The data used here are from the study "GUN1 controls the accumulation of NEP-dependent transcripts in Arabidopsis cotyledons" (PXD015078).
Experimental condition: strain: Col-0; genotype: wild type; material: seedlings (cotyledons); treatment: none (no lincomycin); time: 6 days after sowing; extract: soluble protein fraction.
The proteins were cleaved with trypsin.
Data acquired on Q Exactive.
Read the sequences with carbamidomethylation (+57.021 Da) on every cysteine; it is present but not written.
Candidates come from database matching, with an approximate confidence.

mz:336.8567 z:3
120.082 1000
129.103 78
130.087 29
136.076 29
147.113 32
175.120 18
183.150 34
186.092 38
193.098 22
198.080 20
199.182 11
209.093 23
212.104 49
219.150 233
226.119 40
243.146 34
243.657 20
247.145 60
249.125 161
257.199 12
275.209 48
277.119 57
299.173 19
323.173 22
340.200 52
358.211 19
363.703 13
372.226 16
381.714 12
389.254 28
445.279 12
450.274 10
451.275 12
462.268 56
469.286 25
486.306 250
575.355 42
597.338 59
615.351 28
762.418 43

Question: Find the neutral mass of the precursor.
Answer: 1007.548 Da, calculated as (m/z − 1.00728) × 3.

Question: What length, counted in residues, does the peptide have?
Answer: It contains 8 residues.

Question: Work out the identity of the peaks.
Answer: 120.082 imm F, 129.103 y1-H2O, 130.087 y1-NH3, 147.113 y1, 212.104 int. PN, 219.150 a2, 243.146 int. NK, 243.657 y4++, 247.145 b2, 249.125 int. FE-CO, 257.199 y2-H2O, 275.209 y2, 277.119 int. FE, 299.173 y5-H2O++, 340.200 int. PNK, 372.226 y3-NH3, 381.714 y6++, 389.254 y3, 486.306 y4, 597.338 y5-H2O, 615.351 y5, 762.418 y6

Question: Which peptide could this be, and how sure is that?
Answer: FVFEPNKK
Assignment confidence: 99%

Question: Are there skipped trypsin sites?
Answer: 1: after K7.

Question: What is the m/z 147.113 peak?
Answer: The ion y1 accounts for m/z 147.113: the last residue (K), charge 1+.

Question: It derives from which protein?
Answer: Bifunctional dTDP-4-dehydrorhamnose 3,5-epimerase/dTDP-4-dehydrorhamnose reductase (NRS/ER, Q9LQ04), residues 289 to 296; it is shared, with other genes numbering 3.

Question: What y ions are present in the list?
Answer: y1, y2, y3, y4, y5 and y6.